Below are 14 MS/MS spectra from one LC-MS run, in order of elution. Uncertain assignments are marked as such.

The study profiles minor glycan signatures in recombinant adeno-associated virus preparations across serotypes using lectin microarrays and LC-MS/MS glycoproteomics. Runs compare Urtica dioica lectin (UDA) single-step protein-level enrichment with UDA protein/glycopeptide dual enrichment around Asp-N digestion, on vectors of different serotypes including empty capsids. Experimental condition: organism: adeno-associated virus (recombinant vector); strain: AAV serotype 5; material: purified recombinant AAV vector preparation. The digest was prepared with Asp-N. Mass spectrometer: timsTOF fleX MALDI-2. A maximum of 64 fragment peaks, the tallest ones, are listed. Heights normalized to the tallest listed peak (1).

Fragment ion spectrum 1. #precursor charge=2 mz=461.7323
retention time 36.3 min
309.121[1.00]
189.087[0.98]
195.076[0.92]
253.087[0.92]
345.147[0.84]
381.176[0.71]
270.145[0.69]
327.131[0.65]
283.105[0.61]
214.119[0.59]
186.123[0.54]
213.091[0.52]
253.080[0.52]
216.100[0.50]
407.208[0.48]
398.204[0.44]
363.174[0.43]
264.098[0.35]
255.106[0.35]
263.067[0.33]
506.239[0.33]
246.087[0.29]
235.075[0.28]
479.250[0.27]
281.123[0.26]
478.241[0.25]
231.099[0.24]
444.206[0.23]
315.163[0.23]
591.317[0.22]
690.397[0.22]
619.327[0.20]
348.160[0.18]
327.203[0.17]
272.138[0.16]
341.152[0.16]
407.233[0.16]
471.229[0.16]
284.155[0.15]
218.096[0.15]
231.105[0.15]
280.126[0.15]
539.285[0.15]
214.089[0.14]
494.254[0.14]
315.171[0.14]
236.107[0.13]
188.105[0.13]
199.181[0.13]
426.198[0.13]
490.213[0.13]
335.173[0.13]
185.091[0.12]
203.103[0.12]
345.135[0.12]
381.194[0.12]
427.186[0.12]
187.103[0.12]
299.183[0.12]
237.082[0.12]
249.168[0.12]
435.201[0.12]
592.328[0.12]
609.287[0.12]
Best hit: not identified
Observed mass: 921.450 Da

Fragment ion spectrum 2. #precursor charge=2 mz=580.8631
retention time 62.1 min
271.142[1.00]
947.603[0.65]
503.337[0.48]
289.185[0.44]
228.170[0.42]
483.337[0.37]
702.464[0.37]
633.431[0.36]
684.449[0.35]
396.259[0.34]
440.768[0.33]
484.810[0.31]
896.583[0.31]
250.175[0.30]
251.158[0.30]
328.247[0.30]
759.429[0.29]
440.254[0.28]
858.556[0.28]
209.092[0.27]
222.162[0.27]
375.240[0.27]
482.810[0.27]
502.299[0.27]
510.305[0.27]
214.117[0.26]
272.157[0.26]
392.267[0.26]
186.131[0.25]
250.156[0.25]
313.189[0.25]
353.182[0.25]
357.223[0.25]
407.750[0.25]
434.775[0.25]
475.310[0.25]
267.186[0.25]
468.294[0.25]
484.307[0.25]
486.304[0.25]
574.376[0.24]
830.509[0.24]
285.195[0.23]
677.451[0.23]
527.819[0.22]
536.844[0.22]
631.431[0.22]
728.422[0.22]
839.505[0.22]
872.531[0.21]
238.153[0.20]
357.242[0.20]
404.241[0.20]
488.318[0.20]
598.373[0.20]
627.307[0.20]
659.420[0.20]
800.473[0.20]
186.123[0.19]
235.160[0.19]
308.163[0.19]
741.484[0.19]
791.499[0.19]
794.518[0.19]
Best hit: MLTLASKLKR
Chance of being right: 60%
Observed mass: 1159.712 Da
Labelled peaks:
* 631.431 = y(5)
* 702.464 = y(6)
* 684.449 = y(6)-18
* 484.810 = b(9)-18^2

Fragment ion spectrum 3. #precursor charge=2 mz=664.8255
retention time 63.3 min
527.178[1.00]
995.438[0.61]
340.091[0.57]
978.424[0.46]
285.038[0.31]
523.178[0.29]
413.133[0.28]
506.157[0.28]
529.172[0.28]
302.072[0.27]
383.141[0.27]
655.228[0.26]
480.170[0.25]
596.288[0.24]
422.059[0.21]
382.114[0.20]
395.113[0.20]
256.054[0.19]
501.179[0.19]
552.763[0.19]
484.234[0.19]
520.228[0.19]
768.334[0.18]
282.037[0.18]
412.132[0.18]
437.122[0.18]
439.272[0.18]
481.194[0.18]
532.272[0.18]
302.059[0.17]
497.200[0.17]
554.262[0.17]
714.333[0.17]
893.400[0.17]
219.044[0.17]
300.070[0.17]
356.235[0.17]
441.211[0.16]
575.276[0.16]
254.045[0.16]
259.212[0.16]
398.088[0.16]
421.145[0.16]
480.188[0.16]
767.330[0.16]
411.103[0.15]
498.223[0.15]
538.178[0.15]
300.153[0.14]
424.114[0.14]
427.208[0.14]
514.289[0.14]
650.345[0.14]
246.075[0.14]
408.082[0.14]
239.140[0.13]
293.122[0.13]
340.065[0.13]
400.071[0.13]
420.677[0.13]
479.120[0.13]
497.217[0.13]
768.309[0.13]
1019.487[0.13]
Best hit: no peptide assigned
Observed mass: 1327.636 Da

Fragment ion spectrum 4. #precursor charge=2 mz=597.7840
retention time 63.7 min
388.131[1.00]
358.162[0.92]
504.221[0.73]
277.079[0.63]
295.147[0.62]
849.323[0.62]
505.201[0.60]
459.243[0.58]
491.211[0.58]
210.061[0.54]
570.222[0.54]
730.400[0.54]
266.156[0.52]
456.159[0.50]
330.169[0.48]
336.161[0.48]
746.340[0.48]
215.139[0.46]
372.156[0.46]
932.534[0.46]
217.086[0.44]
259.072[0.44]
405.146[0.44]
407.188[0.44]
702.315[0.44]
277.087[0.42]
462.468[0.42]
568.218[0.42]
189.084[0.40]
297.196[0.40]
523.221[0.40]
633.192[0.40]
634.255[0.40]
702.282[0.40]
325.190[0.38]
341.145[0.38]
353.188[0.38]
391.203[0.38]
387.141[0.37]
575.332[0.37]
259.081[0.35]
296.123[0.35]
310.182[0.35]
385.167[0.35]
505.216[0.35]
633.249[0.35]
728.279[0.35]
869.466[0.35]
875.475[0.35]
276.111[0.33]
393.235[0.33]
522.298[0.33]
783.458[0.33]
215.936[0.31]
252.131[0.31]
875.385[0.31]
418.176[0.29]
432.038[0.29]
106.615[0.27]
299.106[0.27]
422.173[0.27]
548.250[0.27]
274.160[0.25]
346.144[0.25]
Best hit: no peptide assigned
Observed mass: 1193.553 Da

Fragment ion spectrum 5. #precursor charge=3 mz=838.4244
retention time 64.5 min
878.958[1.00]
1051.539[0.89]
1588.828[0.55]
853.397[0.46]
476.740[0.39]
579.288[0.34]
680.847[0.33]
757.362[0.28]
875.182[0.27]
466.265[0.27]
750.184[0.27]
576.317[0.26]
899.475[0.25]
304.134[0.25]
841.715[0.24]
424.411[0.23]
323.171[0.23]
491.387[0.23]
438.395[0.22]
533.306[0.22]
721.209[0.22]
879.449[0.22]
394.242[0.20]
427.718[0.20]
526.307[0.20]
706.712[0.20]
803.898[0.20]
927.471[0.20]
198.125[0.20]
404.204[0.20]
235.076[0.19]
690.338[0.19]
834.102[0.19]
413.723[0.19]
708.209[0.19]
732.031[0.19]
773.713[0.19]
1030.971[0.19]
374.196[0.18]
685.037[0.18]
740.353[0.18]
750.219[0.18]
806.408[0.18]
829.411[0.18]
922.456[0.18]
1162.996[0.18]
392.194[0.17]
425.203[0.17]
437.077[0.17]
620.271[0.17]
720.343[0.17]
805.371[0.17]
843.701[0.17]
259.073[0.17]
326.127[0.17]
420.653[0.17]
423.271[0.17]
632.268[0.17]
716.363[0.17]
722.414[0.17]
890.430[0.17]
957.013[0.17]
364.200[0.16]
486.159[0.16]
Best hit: DHQVVHHVVPTEPLPAPGPASVTE
Chance of being right: 90%
Precursor error: -7.8 ppm
Observed mass: 2512.251 Da
Residues whose order the peaks leave open: D1-V5, P10-L14, P15-A16, G18-E24
Labelled peaks:
* 757.362 = y(8)
* 899.475 = y(18)^2
* 579.288 = b(5)
* 853.397 = b(7)
* 476.740 = b(8)^2
* 1051.539 = b(9)
* 1588.828 = b(14)
* 878.958 = b(16)^2
* 927.471 = b(17)^2
* 680.847 = b(12)-18^2
* 323.171 = internal PAPG
* 425.203 = internal PTEP
* 533.306 = internal PLPAPG

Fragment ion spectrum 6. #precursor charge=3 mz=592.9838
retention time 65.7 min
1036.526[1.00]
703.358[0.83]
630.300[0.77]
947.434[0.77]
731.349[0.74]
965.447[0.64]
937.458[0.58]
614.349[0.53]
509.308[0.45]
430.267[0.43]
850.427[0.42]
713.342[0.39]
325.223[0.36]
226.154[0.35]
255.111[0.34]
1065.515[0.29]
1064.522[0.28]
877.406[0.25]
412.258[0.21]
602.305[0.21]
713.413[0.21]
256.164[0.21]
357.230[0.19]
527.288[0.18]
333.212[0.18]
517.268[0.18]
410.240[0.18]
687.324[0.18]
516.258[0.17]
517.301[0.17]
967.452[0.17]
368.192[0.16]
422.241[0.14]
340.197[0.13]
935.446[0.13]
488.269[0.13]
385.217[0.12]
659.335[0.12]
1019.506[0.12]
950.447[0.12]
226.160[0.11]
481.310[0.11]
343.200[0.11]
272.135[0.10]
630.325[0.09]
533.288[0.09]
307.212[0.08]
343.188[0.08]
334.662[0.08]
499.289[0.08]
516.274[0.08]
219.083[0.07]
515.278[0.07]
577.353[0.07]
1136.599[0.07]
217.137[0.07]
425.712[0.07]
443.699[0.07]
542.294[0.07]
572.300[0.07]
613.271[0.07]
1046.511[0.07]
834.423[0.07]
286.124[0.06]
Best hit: DRIMNTFSVVPSPKVS
Chance of being right: 99%
Precursor error: +3.1 ppm
Observed mass: 1775.930 Da
Residues whose order the peaks leave open: D1-R2, F7-S8, K14-S16
Labelled peaks:
* 333.212 = y(3)
* 430.267 = y(4)
* 517.301 = y(5)
* 614.349 = y(6)
* 713.413 = y(7)
* 272.135 = b(2)
* 385.217 = b(3)
* 516.258 = b(4)
* 630.300 = b(5)
* 731.349 = b(6)
* 965.447 = b(8)
* 1064.522 = b(9)
* 412.258 = y(4)-18
* 499.289 = y(5)-18
* 515.278 = y(10)-17^2
* 255.111 = b(2)-17
* 368.192 = b(3)-17
* 613.271 = b(5)-17
* 713.342 = b(6)-18
* 947.434 = b(8)-18
* 1046.511 = b(9)-18
* 602.305 = a(5)
* 703.358 = a(6)
* 937.458 = a(8)
* 1036.526 = a(9)
* 226.154 = internal PK
* 325.223 = internal PKV
* 410.240 = internal PSPK
* 509.308 = internal PSPKV

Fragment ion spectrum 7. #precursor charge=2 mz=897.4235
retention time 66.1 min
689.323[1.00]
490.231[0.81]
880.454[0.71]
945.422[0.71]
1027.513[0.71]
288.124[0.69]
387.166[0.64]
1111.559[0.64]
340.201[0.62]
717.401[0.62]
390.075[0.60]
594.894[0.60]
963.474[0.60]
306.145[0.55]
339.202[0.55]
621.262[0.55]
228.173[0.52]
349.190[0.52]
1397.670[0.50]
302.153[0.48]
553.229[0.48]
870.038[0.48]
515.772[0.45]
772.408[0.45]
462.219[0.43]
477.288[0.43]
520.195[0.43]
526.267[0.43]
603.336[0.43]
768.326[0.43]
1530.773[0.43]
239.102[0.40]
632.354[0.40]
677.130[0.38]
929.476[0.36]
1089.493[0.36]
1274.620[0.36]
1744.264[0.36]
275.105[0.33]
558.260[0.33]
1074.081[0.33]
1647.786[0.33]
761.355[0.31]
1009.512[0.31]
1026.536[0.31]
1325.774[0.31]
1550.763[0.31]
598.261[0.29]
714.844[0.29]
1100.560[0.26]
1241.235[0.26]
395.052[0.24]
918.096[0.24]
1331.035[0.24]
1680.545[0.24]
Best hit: no reliable match
Observed mass: 1792.832 Da

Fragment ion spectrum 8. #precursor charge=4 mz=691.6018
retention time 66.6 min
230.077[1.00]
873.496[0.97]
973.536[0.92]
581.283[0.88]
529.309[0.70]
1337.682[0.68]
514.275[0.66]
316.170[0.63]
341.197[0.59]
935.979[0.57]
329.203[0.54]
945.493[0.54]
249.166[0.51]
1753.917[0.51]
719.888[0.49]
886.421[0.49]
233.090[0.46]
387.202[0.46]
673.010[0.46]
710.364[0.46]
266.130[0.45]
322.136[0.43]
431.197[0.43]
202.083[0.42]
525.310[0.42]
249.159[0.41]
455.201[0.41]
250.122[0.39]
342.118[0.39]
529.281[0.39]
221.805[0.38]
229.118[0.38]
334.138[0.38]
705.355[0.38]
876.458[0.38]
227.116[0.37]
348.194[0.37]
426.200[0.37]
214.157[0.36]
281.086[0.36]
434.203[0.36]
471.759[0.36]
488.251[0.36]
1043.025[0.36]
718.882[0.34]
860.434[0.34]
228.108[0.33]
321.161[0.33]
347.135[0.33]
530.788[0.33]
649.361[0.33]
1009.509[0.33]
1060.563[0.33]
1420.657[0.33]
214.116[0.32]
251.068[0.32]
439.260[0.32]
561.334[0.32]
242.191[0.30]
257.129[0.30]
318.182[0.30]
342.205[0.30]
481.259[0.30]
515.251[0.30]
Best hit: DNQIYIAGHPAFVNYSTSQKISRPG
Chance of being right: 90%
Precursor error: +0.2 ppm
Observed mass: 2762.378 Da
Residues whose order the peaks leave open: D1-N2, Q3-I6, A7-H9, P10-F12, N14-Y15, T17-Q19, I21-G25
Labelled peaks:
* 529.309 = y(5)
* 329.203 = y(6)^2
* 973.536 = y(9)
* 1060.563 = y(10)
* 530.788 = y(10)^2
* 1337.682 = y(12)
* 718.882 = y(13)^2
* 876.458 = y(16)^2
* 673.010 = y(19)^3
* 230.077 = b(2)
* 710.364 = y(13)-17^2
* 935.979 = y(17)-18^2
* 705.355 = b(13)-17^2
* 202.083 = a(2)
* 318.182 = internal AFV
* 348.194 = internal YIA

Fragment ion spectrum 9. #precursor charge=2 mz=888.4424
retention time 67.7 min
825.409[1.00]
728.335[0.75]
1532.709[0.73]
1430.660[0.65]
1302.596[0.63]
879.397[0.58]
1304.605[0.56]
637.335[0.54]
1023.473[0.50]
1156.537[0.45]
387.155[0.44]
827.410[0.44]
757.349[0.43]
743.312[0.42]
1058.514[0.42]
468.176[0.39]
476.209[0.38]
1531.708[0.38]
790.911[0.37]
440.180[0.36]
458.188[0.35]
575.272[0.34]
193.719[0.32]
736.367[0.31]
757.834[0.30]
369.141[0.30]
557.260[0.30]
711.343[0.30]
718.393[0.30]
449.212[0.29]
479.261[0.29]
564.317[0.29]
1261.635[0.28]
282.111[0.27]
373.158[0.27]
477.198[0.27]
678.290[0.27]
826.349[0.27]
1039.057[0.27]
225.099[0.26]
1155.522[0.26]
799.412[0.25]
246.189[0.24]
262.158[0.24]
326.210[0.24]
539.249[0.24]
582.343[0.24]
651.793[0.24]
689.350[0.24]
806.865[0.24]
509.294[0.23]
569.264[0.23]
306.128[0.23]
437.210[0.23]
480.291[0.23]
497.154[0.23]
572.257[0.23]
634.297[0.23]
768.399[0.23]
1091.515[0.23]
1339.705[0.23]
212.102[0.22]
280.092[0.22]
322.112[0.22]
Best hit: DTTSAVIHSENFQTLL
Chance of being right: 90%
Precursor error: -2.0 ppm
Observed mass: 1774.870 Da
Residues whose order the peaks leave open: D1-V6, I7-H8, S9-N11
Labelled peaks:
* 575.272 = b(6)
* 825.409 = b(8)
* 1155.522 = b(11)
* 1302.596 = b(12)
* 651.793 = b(12)^2
* 1430.660 = b(13)
* 1531.708 = b(14)
* 387.155 = b(4)-18
* 458.188 = b(5)-18
* 557.260 = b(6)-18
* 1023.473 = b(10)-18
* 569.264 = b(11)-18^2
* 757.349 = b(14)-18^2
* 757.834 = b(14)-17^2

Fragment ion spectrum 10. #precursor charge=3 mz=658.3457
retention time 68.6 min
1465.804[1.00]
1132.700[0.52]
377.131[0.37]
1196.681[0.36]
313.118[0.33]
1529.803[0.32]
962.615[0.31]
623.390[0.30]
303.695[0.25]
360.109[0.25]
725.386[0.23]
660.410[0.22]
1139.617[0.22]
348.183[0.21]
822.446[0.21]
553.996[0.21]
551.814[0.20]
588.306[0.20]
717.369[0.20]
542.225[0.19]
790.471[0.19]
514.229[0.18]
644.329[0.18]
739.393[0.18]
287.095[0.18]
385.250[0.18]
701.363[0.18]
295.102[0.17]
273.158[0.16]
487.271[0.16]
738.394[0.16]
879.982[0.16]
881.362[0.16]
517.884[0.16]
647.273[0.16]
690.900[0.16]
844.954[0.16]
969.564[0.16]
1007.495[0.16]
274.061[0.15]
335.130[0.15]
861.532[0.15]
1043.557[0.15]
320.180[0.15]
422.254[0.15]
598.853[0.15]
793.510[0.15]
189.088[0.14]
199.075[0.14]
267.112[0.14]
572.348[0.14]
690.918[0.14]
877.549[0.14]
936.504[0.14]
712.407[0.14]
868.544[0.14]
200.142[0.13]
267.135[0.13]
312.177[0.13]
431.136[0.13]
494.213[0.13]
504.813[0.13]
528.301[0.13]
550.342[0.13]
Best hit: DTNLC[+45.9877]AIHAKRVTIM[+15.9949]PK
Chance of being right: 60%
Observed mass: 1972.015 Da
Labelled peaks:
* 1196.681 = y(10)
* 598.853 = y(10)^2
* 690.918 = y(12)^2
* 1529.803 = y(13)
* 588.306 = y(5)-17
* 1132.700 = y(10)-64
* 1465.804 = y(13)-64
* 199.075 = b(2)-18
* 313.118 = b(3)-18
* 189.088 = a(2)

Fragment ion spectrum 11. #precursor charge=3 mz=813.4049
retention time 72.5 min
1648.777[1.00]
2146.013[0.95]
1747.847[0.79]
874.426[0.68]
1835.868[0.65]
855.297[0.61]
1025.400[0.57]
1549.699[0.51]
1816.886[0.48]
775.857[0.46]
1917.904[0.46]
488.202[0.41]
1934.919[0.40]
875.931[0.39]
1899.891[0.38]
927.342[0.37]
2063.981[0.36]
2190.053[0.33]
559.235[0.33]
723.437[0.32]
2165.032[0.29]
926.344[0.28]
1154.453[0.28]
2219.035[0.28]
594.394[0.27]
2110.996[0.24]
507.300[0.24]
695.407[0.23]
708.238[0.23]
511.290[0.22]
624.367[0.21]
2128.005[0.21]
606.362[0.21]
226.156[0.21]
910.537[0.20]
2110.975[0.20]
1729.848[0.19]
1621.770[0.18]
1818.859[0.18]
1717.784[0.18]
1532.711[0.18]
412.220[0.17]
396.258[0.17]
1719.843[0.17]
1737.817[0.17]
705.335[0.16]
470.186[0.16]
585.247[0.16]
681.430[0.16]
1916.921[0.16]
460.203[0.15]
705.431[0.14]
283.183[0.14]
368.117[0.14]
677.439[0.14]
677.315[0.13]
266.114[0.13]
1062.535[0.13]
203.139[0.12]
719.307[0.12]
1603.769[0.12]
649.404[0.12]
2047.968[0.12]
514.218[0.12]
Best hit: DDKEAC[+45.9877]FAVEGPKLVVSTQTALA
Chance of being right: 90%
Observed mass: 2437.193 Da
Labelled peaks:
* 203.139 = y(2)
* 488.202 = b(4)
* 559.235 = b(5)
* 708.238 = b(6)
* 855.297 = b(7)
* 926.344 = b(8)
* 1025.400 = b(9)
* 1154.453 = b(10)
* 1549.699 = b(14)
* 1648.777 = b(15)
* 1747.847 = b(16)
* 874.426 = b(16)^2
* 2063.981 = b(19)
* 2165.032 = b(20)
* 470.186 = b(4)-18
* 1729.848 = b(16)-18
* 1816.886 = b(17)-18
* 1917.904 = b(18)-18
* 2219.035 = b(21)-17
* 460.203 = a(4)
* 1719.843 = a(16)
* 226.156 = internal PK
* 396.258 = internal GPKL
* 412.220 = internal EGPK

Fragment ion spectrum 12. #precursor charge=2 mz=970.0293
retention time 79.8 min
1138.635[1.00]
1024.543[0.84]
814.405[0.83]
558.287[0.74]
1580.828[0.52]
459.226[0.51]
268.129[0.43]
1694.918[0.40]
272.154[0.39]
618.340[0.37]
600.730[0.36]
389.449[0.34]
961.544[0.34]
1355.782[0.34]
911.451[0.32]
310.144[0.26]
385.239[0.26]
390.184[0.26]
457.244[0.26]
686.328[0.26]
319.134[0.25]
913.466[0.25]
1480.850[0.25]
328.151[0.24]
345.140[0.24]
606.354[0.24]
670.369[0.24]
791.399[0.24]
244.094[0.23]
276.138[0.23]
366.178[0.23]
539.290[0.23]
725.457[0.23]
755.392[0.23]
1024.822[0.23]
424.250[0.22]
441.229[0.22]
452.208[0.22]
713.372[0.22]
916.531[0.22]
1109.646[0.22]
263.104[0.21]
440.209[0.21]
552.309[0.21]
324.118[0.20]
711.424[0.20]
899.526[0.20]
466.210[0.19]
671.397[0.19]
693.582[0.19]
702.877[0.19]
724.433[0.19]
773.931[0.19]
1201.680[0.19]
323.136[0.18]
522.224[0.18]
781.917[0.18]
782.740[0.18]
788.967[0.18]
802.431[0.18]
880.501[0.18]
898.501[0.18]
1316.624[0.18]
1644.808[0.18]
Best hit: DFITVHTPLLPSTTGLLN
Chance of being right: 90%
Precursor error: -1.1 ppm
Observed mass: 1938.044 Da
Residues whose order the peaks leave open: D1-F2, I3-H6, P11-S12, T13-G15, L16-N18
Labelled peaks:
* 618.340 = y(6)
* 802.431 = y(8)
* 263.104 = b(2)
* 713.372 = b(6)
* 814.405 = b(7)
* 911.451 = b(8)
* 1024.543 = b(9)
* 1580.828 = b(15)
* 898.501 = y(9)-17
* 773.931 = y(15)-17^2
* 459.226 = b(4)-18
* 558.287 = b(5)-18
* 702.877 = b(13)-18^2
* 781.917 = b(15)-18^2

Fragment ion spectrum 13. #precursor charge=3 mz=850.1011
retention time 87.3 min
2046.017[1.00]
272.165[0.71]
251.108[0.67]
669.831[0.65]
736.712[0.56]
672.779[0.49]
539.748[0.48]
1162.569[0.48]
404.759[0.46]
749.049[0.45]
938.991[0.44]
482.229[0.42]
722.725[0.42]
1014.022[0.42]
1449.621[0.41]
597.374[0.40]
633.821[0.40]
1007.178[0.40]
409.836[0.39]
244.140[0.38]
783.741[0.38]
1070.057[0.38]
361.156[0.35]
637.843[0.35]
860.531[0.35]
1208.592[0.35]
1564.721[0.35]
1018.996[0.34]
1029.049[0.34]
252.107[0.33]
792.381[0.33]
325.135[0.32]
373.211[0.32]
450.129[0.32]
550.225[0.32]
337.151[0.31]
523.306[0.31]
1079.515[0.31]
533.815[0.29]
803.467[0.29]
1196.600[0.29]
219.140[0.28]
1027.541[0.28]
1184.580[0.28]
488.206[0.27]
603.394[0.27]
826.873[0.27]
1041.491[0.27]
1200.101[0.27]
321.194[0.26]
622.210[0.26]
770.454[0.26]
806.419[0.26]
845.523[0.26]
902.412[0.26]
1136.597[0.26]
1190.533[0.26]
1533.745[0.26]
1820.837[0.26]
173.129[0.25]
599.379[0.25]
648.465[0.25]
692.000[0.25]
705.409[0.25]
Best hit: DYSQYYRTIEELQNKILTATV
Chance of being right: 60%
Observed mass: 2547.281 Da
Labelled peaks:
* 1190.533 = b(9)
* 902.412 = b(14)^2
* 272.165 = y(3)-18
* 373.211 = y(4)-18
* 599.379 = y(6)-18
* 251.108 = a(2)

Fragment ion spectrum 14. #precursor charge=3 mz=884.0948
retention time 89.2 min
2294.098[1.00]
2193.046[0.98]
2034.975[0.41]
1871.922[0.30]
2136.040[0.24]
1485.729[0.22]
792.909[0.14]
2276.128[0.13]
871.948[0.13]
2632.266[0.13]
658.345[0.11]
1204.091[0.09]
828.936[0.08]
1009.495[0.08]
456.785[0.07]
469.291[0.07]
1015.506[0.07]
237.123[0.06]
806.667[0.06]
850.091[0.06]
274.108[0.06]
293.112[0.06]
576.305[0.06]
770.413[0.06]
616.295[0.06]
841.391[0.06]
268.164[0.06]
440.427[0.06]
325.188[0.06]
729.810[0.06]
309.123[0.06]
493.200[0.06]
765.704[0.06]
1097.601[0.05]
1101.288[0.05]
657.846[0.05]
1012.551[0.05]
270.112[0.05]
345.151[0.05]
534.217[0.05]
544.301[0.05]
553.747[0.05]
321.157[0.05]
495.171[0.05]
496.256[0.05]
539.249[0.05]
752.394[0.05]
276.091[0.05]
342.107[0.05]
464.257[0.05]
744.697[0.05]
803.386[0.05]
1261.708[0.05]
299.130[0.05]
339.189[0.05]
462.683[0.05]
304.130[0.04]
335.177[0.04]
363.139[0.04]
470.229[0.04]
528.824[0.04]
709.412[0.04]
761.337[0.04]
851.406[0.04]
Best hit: DGALTGTYESAVGNAESRYVLTGRY
Chance of being right: 90%
Precursor error: -1.7 ppm
Observed mass: 2649.263 Da
Residues whose order the peaks leave open: D1-A3, S10-A11, G13-N14, A15-L21, T22-Y25
Labelled peaks:
* 496.256 = y(4)
* 657.846 = y(11)^2
* 1485.729 = y(13)
* 792.909 = y(14)^2
* 871.948 = y(16)^2
* 1871.922 = y(17)
* 2034.975 = y(18)
* 2136.040 = y(19)
* 2193.046 = y(20)
* 2294.098 = y(21)
* 1204.091 = y(22)^2
* 616.295 = b(7)
* 321.157 = y(2)-17
* 1009.495 = y(18)-17^2
* 2276.128 = y(21)-18
* 761.337 = b(8)-18
* 293.112 = internal YE